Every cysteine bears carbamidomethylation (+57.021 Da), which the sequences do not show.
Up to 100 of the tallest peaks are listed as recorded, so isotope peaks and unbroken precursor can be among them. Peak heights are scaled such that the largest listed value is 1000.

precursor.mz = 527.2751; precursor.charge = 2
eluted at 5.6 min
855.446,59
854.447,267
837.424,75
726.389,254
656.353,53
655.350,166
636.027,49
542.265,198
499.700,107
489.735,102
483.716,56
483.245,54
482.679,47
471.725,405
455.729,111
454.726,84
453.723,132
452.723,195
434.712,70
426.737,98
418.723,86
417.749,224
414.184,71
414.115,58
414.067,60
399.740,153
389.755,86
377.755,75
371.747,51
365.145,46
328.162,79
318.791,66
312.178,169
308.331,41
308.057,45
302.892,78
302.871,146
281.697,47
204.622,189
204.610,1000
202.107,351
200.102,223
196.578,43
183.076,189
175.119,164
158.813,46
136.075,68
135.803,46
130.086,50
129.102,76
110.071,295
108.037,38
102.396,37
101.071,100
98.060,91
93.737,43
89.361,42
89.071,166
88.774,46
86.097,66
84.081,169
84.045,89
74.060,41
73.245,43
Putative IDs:
  AQQAITEHR 99%
Molecular formula: C43H72N16O15 | Precursor error: -0.6 ppm | Matched intensity: 33% | Bond coverage: 6 of 8 | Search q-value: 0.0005 | Organism: Mus musculus
Labelled peaks:
74.06	T immonium
84.05	E-H2O immonium
86.10	L/I immonium
101.07	Q immonium
110.07	H immonium
175.12	y1
183.08	b2-NH3
200.10	b2
312.18	y2
328.16	b3
418.72	y7-H2O^2
483.25	y8-NH3^2
542.27	y4
655.35	y5
656.35	y5 iso1
726.39	y6
837.42	y7-NH3
854.45	y7
855.45	y7 iso1

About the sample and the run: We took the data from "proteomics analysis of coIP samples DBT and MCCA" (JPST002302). The analysed material came from Mus musculus. Conditions of this sample: genotype: wild type; treatment: IgG control pull-down. Proteolysis was carried out with trypsin. Which instrument and fragmentation? Q Exactive and HCD.